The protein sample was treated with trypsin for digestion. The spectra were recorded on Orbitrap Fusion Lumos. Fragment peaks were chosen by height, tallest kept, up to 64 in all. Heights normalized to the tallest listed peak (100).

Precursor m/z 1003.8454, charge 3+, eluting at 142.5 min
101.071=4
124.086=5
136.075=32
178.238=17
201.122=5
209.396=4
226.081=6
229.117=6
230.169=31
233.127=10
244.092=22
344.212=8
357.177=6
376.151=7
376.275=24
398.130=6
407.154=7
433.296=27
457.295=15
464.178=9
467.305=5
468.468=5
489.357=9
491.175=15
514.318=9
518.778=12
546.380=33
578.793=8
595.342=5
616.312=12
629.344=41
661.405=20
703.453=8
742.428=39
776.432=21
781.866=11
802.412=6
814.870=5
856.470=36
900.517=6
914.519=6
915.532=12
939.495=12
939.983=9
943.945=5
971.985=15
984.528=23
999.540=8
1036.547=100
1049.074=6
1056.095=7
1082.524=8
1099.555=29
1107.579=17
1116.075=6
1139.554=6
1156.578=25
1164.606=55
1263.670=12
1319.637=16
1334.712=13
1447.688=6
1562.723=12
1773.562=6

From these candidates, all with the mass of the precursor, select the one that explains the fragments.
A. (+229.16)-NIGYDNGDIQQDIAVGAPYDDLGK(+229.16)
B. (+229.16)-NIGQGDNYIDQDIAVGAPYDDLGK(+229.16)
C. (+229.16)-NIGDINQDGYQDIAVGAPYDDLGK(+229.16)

Answer: C

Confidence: 0.99
Peak annotations: immonium Q at 101.07, immonium Y at 136.08, DI-CO internal at 201.12, DI internal at 229.12, intact tag at 230.17, QD internal at 244.09, b1 at 344.21, QDI internal at 357.18, PYD internal at 376.15, y1 at 376.28, YQD internal at 407.15, y2 at 433.30, b2 at 457.30, QDGY internal at 464.18, PYDD internal at 491.18, b3 at 514.32, y7²⁺ at 518.78, y3 at 546.38, b4 at 629.34, y4 at 661.41, b5 at 742.43, y5 at 776.43, b6 at 856.47, y6 at 939.50, b7 at 984.53, y7 at 1036.55, b8-NH3 at 1082.52, b8 at 1099.56, y8 at 1107.58, b9-NH3 at 1139.55, b9 at 1156.58, y9 at 1164.61, y10 at 1263.67, b10 at 1319.64, y11 at 1334.71, b11 at 1447.69, b12 at 1562.72
Probably co-isolated: (+229.16)-GDVDVSVPDVEGEIK(+229.16)VPDVDIK(+229.16) (3+), giving y2 at 489.36, b4 at 616.31, y4 at 703.45, b6 at 802.41, y6 at 915.53